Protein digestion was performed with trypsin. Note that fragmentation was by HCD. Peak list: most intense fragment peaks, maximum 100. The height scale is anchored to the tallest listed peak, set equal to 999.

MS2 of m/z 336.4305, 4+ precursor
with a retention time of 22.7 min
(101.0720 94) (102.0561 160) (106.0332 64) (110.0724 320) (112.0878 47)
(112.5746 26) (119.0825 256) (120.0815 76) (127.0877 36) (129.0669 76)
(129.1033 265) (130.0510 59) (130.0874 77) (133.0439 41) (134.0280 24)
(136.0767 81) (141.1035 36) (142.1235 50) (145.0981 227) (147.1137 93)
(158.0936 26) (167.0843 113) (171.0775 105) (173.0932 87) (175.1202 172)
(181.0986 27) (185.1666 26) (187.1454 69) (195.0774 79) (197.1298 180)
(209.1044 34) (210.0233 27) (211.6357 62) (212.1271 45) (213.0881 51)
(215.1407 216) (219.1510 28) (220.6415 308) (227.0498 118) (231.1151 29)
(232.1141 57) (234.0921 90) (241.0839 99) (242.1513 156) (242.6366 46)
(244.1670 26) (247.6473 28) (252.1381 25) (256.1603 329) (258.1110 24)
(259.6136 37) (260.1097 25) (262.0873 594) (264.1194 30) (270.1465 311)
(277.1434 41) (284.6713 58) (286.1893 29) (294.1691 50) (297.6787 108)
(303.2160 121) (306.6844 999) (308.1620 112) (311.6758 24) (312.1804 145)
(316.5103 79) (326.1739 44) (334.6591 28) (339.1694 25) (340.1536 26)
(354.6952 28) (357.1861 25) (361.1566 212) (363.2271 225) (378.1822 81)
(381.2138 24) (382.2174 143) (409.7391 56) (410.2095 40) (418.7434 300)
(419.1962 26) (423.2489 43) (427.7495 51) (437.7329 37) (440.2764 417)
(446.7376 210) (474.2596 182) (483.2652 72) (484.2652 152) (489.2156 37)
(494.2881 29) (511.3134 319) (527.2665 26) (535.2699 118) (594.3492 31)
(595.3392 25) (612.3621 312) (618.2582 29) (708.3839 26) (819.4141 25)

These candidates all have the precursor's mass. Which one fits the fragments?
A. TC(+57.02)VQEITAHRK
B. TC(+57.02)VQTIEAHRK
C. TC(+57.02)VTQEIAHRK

Answer: A

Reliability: secure
Fragment annotation: y1 = 147.11; y2 = 303.22; y3 = 440.28; y3²⁺ = 220.64; y4 = 511.31; y4²⁺ = 256.16; y5 = 612.36; y5²⁺ = 306.68; y6²⁺ = 363.23; y7²⁺ = 427.75; b2 = 262.09; b3 = 361.16; b4 = 489.22; b5 = 618.26; y1-H2O = 129.10; y1-NH3 = 130.09; y2-NH3 = 286.19; y3-NH3 = 423.25; y3-NH3²⁺ = 212.13; y4-NH3 = 494.29; y4-NH3²⁺ = 247.65; y5-H2O = 594.35; y5-NH3 = 595.34; y5-H2O²⁺ = 297.68; y7-H2O²⁺ = 418.74; y8-NH3²⁺ = 483.27; a2 = 234.09; int(TA-CO) = 145.10; int(TA) = 173.09; int(IT-CO) = 187.15; int(IT-H2O) = 197.13; int(AH) = 209.10; int(IT) = 215.14; int(C(+57.02)V-CO) = 232.11; int(QE) = 258.11; int(C(+57.02)V) = 260.11; int(HR) = 294.17; Q immonium = 101.07; E immonium = 102.06; H immonium = 110.07; R-NH3 immonium = 112.09; C(cam) immonium = 133.04